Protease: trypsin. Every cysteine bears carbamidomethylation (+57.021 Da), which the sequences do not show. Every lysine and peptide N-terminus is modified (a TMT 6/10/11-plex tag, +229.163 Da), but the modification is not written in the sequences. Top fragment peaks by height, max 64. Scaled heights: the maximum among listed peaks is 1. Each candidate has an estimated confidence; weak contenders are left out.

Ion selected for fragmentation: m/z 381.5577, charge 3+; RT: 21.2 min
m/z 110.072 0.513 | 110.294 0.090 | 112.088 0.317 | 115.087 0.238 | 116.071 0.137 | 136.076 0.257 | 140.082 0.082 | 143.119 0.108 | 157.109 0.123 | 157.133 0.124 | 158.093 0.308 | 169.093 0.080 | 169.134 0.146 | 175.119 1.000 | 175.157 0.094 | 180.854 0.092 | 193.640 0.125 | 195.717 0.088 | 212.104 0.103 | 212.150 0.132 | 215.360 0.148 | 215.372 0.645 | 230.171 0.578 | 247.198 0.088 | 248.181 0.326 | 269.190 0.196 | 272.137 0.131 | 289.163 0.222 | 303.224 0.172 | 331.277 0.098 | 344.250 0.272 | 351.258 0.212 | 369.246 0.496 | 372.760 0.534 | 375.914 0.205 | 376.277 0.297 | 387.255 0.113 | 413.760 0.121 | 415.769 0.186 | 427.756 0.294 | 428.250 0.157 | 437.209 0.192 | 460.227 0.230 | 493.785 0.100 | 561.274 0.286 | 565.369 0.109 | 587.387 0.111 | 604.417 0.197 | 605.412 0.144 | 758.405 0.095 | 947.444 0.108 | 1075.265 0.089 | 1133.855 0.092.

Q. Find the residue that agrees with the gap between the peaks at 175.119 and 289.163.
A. A difference of 114.044 is observed; it matches asparagine (N), residue mass 114.043.

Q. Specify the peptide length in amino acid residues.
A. 8 amino acid residues.

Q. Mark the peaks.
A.
- 112.088: immonium R-NH3
- 157.109: y1-H2O
- 158.093: y1-NH3
- 175.119: y1
- 193.640: b1²⁺
- 230.171: intact tag
- 272.137: y2-NH3
- 289.163: y2
- 427.756: b6²⁺
- 460.227: y4
- 561.274: y5
- 565.369: b3-NH3

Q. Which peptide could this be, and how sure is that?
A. RPVTGNNR
Reliability: very strong, 98%
Competing matches: none close

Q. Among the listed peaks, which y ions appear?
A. y1, y2, y4 and y5.

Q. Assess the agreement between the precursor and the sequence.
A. The computed m/z is 381.5579; the error is therefore -0.5 ppm.

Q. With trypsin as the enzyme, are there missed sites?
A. No missed sites.

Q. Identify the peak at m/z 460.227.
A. It is y4 at m/z 460.227: the last 4 residues (GNNR), charge 1+.